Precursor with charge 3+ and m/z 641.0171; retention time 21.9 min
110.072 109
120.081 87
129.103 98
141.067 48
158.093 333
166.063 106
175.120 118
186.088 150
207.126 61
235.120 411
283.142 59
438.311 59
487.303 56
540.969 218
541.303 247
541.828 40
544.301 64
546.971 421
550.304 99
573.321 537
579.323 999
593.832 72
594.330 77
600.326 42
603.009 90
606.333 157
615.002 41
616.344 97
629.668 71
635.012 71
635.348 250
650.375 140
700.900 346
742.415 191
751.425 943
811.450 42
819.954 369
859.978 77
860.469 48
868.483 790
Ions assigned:
ion	m/z
y(1)	175.120
y(5)	487.303
y(6)	616.344
y(10)++	544.301
y(11)++	593.832
y(12)++	650.375
y(13)++	700.900
y(14)++	751.425
y(15)++	819.954
y(15)+++	546.971
y(16)++	868.483
y(16)+++	579.323
b(2)	186.088
b(3)	283.142
y(14)-H2O++	742.415
y(15)-NH3++	811.450
a(2)	158.093
precursor-H2O+++	635.012
precursor-NH3+++	635.348
internal PH-CO	207.126
internal PH	235.120
internal PHTTL	550.304
imm. H	110.072
y(11)++ isotope	594.330
Candidate: NAPHTTLVSRLDEVAAAR
Probability correct: 99%
Other contenders: -
Calculated monoisotopic mass: 1920.0177 Da | Explained intensity: 76% | Bond coverage: 10 of 17 | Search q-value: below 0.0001 | Species: Acididesulfobacillus acetoxydans | Residues the ladder does not order: N1-A2, S9-D12, V14-A17

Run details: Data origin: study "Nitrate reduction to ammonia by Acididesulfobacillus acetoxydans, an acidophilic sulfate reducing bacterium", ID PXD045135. The sample originates from Acididesulfobacillus acetoxydans. Peptides were produced with trypsin as the protease. MS2 spectra: HCD, acquired on Orbitrap Exploris 480.